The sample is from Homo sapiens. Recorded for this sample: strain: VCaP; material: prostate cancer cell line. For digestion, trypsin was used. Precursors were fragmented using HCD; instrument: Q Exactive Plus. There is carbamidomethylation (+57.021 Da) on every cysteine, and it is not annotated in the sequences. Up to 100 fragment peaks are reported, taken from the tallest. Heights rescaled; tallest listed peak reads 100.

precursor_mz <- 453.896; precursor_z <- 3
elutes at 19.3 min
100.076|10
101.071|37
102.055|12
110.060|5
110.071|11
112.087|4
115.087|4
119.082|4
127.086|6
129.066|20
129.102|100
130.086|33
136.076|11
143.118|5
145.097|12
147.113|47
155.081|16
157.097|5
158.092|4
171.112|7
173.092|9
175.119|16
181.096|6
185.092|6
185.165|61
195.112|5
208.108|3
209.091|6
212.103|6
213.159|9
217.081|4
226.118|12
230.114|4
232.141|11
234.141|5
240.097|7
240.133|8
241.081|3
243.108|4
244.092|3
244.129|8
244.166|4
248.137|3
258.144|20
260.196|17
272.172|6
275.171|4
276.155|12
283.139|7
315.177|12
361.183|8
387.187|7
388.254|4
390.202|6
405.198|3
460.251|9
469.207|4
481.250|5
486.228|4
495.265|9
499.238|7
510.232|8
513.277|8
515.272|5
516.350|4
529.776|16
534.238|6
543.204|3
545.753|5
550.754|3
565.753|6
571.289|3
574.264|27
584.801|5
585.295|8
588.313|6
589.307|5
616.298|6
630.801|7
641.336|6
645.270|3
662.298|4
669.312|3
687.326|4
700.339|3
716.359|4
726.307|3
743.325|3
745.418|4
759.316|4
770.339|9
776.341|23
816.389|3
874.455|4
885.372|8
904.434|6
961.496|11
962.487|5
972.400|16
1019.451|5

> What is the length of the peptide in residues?
12 residues.

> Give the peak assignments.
{"147.113": "y1+ +K", "276.155": "y2+ +E", "405.198": "y3+ +E", "534.238": "y4+ +E", "662.298": "y5+ +Q", "776.341": "y6+ +N", "904.434": "y7+ +K", "510.232": "y8++ +N[+0.9840]", "545.753": "y9++ +A", "574.264": "y10++ +G", "630.801": "y11++ +I", "213.159": "b2+ +VI", "129.102": "y1-H2O+", "130.086": "y1-NH3+", "258.144": "y2-H2O+", "387.187": "y3-H2O+", "645.270": "y5-NH3+", "759.316": "y6-NH3+", "565.753": "y10-NH3++", "185.165": "a2+", "244.092": "internal GAN[+0.9840]", "486.228": "internal N[+0.9840]KNQ", "101.071": "imm Q", "102.055": "imm E"}

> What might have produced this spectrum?
VIGAN[+0.9840]KNQEEEK 0.99

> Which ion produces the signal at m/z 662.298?
m/z 662.298 is identified as y5+, representing the last 5 residues (QEEEK), charge 1+.